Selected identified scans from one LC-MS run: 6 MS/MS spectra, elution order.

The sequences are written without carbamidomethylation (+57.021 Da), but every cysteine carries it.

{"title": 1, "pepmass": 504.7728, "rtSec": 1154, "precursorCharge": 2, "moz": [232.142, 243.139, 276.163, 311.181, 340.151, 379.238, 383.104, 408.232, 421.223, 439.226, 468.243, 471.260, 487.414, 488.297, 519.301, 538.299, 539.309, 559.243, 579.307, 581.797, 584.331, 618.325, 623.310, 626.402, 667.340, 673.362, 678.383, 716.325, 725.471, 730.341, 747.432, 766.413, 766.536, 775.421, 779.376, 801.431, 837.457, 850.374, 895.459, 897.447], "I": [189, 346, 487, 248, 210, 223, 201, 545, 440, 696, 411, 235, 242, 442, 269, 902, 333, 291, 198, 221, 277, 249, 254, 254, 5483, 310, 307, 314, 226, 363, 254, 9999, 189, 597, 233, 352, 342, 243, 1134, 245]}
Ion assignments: 766.41: y6 | 667.34: y5 | 895.46: y7 | 538.30: y4 | 439.23: y3 | 276.16: y2 | 421.22: y3-H2O
Shortlist:
  LEVEVYTR (0.99)

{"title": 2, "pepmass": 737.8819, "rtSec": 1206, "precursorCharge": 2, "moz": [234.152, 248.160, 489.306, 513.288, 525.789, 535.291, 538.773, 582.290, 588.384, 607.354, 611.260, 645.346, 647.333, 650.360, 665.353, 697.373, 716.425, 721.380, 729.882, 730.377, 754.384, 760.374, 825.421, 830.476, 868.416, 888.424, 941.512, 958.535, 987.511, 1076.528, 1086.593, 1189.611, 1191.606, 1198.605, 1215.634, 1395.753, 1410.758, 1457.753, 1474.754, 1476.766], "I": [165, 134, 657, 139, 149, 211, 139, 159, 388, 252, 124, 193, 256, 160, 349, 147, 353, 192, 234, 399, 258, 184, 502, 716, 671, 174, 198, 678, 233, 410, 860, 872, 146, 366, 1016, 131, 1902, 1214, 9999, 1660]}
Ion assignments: 1474.75: p | 1189.61: y10 | 868.42: b7 | 825.42: y7 | 1076.53: y9 | 754.38: y6 | 607.35: y5 | 721.38: b6 | 538.77: y9++ | 513.29: b4
Shortlist:
  WVLNHAM(ox)PIYSK (0.90)
Probably mixed in: FLEQQNQVLQTK, charge 2, m/z 738.40; its peaks: 248.16: y2 | 489.31: y4 | 830.48: y7 | 888.42: b7 | 958.54: y8 | 1086.59: y9 | 1215.63: y10

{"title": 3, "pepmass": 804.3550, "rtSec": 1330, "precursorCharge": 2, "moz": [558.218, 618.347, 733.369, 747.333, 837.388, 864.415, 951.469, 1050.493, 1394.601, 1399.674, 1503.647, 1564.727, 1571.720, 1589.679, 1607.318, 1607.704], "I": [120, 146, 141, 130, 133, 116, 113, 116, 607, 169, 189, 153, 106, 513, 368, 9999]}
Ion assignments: 1607.70: p | 1394.60: y11 | 618.35: y5 | 733.37: y6 | 747.33: y12++ | 558.22: b5 | 1050.49: y8 | 864.42: y7
Shortlist:
  NVDNDWMDEVKDK (0.90)

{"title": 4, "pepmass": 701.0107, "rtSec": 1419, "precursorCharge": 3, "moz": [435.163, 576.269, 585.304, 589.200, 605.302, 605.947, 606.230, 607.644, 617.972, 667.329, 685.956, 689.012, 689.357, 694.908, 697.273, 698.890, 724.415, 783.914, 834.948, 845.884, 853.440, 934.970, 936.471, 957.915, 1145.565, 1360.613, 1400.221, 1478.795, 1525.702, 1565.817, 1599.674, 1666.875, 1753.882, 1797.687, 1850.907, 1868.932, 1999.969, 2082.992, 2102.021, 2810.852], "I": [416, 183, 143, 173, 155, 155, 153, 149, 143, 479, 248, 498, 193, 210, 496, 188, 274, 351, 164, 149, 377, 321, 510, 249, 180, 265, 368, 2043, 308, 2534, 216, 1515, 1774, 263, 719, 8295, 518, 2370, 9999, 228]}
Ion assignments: 1868.93: y17 | 1565.82: y14 | 1478.80: y13 | 1753.88: y16 | 1666.88: y15 | 1850.91: y17-H2O | 1999.97: y18 | 667.33: y18+++ | 435.16: b4 | 853.44: y7 | 934.97: y17++ | 1360.61: b13-NH3 | 585.30: y16+++
Shortlist:
  TMDSTSPSAEKLEFTTVTR (0.90)

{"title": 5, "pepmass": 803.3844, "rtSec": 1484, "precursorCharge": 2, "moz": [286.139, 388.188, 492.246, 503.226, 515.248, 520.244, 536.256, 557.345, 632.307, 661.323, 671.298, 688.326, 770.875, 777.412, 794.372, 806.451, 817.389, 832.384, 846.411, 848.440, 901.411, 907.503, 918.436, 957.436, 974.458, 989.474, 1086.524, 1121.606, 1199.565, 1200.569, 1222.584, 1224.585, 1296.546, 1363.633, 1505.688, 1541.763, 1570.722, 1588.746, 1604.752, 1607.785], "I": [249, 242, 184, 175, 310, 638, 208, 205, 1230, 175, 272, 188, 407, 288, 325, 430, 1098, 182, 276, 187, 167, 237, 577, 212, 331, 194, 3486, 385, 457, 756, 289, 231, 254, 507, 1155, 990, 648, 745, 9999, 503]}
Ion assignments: 1086.52: y10 | 632.31: y5 | 817.39: y7 | 1200.57: y11 | 520.24: b4 | 918.44: y8 | 1363.63: y12 | 974.46: b9 | 794.37: p-H2O++ | 846.41: b8 | 388.19: b3-H2O | 957.44: b9-NH3 | 989.47: y9 | 688.33: b6 | 492.25: a4 | 901.41: y8-NH3
Shortlist:
  ELYNPATGQPSWDK (0.99)

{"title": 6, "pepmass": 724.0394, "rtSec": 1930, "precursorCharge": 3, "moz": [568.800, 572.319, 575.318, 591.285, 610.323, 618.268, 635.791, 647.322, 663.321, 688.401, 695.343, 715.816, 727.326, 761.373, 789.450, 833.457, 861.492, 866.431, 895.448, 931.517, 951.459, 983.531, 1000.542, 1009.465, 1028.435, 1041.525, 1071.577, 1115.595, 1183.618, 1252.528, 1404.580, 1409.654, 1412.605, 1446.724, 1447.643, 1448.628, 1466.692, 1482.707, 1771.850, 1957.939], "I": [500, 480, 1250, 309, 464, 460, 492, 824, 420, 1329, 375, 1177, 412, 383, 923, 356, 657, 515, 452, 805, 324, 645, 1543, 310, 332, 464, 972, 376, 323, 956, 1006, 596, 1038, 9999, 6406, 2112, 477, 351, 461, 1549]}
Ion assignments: 1957.94: y19 | 688.40: y6 | 575.32: y5 | 789.45: y7 | 931.52: y9 | 1771.85: y17-H2O | 1482.71: b15
Shortlist:
  IVPAPTEETDDAAATLATDIR (0.90)

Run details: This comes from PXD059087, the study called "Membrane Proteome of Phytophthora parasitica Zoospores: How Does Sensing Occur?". Taxonomy: Phytophthora nicotianae. Experimental condition: material: zoospore flagella membrane fraction; time: zoospore stage; medium: V8 liquid medium, then 2% water agar for 7 days, zoospores released in water; extract: membrane-enriched (Mem-PER), SDS-PAGE gel band in-gel tryptic digest. Peptides were produced with trypsin as the protease. Mass spectrometer: timsTOF Pro.